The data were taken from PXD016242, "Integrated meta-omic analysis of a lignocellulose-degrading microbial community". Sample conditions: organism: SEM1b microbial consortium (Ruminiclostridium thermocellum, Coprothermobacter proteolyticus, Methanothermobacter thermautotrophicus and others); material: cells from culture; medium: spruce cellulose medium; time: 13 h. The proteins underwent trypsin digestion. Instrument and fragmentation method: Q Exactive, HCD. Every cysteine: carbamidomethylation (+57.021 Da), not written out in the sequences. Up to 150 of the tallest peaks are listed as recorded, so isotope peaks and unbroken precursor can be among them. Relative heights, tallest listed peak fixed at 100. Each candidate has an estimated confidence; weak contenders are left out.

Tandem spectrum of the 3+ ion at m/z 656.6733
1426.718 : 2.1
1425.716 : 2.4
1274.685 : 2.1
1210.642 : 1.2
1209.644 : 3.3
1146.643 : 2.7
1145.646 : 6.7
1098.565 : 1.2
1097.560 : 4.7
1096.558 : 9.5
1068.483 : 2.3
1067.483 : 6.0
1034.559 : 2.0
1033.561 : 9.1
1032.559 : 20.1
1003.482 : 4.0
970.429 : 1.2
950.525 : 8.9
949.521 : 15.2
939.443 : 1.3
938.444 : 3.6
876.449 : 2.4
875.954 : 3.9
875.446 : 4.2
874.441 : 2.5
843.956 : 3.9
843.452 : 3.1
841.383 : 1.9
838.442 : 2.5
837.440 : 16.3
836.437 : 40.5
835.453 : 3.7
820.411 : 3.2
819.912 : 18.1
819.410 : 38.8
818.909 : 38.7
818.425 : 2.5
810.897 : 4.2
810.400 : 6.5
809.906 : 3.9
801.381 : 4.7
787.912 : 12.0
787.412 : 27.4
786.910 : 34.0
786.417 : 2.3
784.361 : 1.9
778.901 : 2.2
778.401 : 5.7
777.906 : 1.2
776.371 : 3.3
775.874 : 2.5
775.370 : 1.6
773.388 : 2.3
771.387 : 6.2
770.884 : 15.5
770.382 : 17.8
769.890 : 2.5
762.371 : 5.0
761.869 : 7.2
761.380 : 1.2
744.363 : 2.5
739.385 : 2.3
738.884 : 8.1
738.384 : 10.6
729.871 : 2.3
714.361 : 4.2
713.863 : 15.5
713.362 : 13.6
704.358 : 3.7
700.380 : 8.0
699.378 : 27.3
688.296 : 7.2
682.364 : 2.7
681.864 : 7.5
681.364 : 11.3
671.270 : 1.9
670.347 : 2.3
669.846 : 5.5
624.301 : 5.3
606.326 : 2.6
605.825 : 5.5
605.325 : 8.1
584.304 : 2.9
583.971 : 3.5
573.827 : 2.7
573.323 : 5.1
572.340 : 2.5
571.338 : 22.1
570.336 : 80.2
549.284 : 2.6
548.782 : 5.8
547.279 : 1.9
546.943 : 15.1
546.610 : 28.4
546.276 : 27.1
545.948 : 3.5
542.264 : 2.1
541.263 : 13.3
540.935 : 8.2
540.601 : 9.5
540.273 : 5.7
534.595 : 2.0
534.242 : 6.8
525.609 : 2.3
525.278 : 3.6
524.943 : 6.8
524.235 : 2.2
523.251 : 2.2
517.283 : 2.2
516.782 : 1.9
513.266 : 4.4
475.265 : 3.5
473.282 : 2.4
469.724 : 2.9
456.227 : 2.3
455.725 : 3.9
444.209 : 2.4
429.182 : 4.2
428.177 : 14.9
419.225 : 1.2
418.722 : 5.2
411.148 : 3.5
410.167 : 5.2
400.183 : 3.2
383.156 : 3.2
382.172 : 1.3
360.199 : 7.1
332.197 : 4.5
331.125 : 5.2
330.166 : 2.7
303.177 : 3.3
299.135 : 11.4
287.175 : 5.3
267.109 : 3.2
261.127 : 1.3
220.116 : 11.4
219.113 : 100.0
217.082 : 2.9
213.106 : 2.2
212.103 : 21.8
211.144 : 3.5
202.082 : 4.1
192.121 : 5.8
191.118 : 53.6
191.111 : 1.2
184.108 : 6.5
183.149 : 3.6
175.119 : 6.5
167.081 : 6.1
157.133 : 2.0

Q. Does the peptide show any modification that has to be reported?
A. Yes. Mods: oxidation on M9 and deamidation on Q12.

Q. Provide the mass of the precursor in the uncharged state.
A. 1966.998 Da, from (m/z − 1.00728) × 3.

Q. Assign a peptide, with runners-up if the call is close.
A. FALPNSEIM(+15.99)IHQ(+0.98)PLGGAR - 0.99

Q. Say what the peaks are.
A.
175.12	y1
183.15	int. LP-CO
184.11	int. PN-CO
191.12	a2
192.12	a2 iso1
202.08	int. NS
211.14	int. LP
212.10	int. PN
213.11	int. PN iso1
217.08	int. SE
219.11	b2
220.12	b2 iso1
261.13	int. IM(+15.99)
267.11	int. HQ(+0.98)
299.14	int. PNS
303.18	y3
330.17	int. SEI
331.13	int. NSE
332.20	b3
360.20	y4
418.72	y8²⁺
419.23	y8²⁺ iso1
428.18	int. PNSE
429.18	int. PNSE iso1
444.21	int. NSEI
473.28	y5
475.27	y9²⁺
516.78	y10-CH4SO²⁺
517.28	y10-CH4SO²⁺ iso1
540.27	y10-NH3²⁺
541.26	int. PNSEI
542.26	int. PNSEI iso1
546.28	y15³⁺
546.61	y15³⁺ iso1
546.94	y15³⁺ iso2
547.28	y15³⁺ iso3
548.78	y10²⁺
549.28	y10²⁺ iso1
570.34	y6
571.34	y6 iso1
572.34	y6 iso2
573.32	y11-CH4SO²⁺
573.83	y11-CH4SO²⁺ iso1
583.97	y16³⁺
584.30	y16³⁺ iso1
605.33	y11²⁺
605.83	y11²⁺ iso1
606.33	y11²⁺ iso2
669.85	y12²⁺
670.35	y12²⁺ iso1
681.36	y13-CH4SO²⁺
681.86	y13-CH4SO²⁺ iso1
682.36	y13-CH4SO²⁺ iso2
688.30	int. PNSEIM(+15.99)
699.38	y7
700.38	y7 iso1
704.36	y13-H2O²⁺
713.36	y13²⁺
713.86	y13²⁺ iso1
714.36	y13²⁺ iso2
738.38	y14-CH4SO²⁺
738.88	y14-CH4SO²⁺ iso1
739.39	y14-CH4SO²⁺ iso2
761.38	y14-H2O²⁺
761.87	y14-NH3²⁺
762.37	y14-NH3²⁺ iso1
770.38	y14²⁺
770.88	y14²⁺ iso1
771.39	y14²⁺ iso2
786.91	y15-CH4SO²⁺
787.41	y15-CH4SO²⁺ iso1
787.91	y15-CH4SO²⁺ iso2
809.91	y15-H2O²⁺
810.40	y15-NH3²⁺
810.90	y15-NH3²⁺ iso1
818.91	y15²⁺
819.41	y15²⁺ iso1
819.91	y15²⁺ iso2
820.41	y15²⁺ iso3
836.44	y8
837.44	y8 iso1
838.44	y8 iso2
843.45	y16-CH4SO²⁺
843.96	y16-CH4SO²⁺ iso1
875.45	y16²⁺
875.95	y16²⁺ iso1
876.45	y16²⁺ iso2
949.52	y9
950.53	y9 iso1
1032.56	y10-CH4SO
1033.56	y10-CH4SO iso1
1034.56	y10-CH4SO iso2
1096.56	y10
1097.56	y10 iso1
1098.57	y10 iso2
1145.65	y11-CH4SO
1146.64	y11-CH4SO iso1
1209.64	y11
1210.64	y11 iso1
1274.69	y12-CH4SO
1425.72	y13
1426.72	y13 iso1